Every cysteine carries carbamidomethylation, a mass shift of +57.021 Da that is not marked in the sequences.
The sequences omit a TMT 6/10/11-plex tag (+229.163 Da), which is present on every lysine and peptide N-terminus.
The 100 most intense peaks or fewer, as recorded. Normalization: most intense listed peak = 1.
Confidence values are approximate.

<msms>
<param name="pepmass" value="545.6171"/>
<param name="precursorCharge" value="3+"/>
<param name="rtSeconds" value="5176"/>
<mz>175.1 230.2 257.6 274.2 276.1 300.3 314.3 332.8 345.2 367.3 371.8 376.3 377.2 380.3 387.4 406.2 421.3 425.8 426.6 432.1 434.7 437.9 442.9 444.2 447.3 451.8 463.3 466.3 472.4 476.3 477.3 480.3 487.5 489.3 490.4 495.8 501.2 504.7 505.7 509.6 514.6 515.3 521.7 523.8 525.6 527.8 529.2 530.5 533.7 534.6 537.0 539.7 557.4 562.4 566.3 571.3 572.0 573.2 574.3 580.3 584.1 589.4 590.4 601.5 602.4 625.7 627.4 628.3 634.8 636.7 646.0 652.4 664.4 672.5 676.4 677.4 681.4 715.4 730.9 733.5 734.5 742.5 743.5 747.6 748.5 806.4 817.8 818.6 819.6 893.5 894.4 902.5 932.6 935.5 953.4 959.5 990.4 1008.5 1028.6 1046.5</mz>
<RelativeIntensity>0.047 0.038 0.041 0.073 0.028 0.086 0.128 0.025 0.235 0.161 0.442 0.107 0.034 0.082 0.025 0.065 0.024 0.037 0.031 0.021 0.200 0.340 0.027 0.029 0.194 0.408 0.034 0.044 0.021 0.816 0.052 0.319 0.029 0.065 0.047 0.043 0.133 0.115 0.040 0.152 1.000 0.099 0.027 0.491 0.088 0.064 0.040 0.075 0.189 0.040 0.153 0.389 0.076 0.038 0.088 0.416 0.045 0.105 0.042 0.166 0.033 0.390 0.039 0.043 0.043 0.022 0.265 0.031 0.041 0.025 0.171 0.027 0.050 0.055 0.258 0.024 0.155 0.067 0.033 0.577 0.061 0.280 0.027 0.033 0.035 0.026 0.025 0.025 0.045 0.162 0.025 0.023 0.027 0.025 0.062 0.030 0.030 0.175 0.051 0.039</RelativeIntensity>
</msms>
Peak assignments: 175.1 -> y1 +R, 274.2 -> y2 +V, 345.2 -> y3 +A, 476.3 -> y4 +M, 589.4 -> y5 +I, 676.4 -> y6 +S, 733.5 -> y7 +G, 893.5 -> y8 +C, 447.3 -> y8^2+, 1008.5 -> y9 +D, 504.7 -> y9^2+, 634.8 -> y11^2+ +FL, 627.4 -> b3 +HFL, 314.3 -> b3^2+, 742.5 -> b4 +D, 371.8 -> b4^2+, 902.5 -> b5 +C, 451.8 -> b5^2+, 959.5 -> b6 +G, 480.3 -> b6^2+, 1046.5 -> b7 +S, 523.8 -> b7^2+, 580.3 -> b8^2+ +I, 646.0 -> b9^2+ +M, 681.4 -> b10^2+ +A, 730.9 -> b11^2+ +V, 1028.6 -> b7-H2O, 367.3 -> b1 or y7^2+, 571.3 -> y5-H2O or b8-H2O^2+, 539.7 -> prec-H2O^3+, 477.3 -> y4 isotope, 590.4 -> y5 isotope, 628.3 -> b3 isotope, 677.4 -> y6 isotope, 734.5 -> y7 isotope, 743.5 -> b4 isotope, 894.4 -> y8 isotope
Top hit: HFLDCGSIMAVR (near certain, 99%)
Calculated monoisotopic mass: 1633.8272 Da
Precursor error: +1.4 ppm
Bond coverage: 10 of 11
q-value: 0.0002
Source protein: RNA-binding protein 34 (RBM34, P42696)
Protein's organism: Homo sapiens
Stretches of unproven order: F2-L3

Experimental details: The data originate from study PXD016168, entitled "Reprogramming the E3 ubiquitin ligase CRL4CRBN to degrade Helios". The sample is from Homo sapiens. Peptides were generated by digestion with trypsin. Spectra were acquired by CID fragmentation; the instrument was Orbitrap Fusion Lumos. Expect fragment mass errors of up to 0.5 m/z.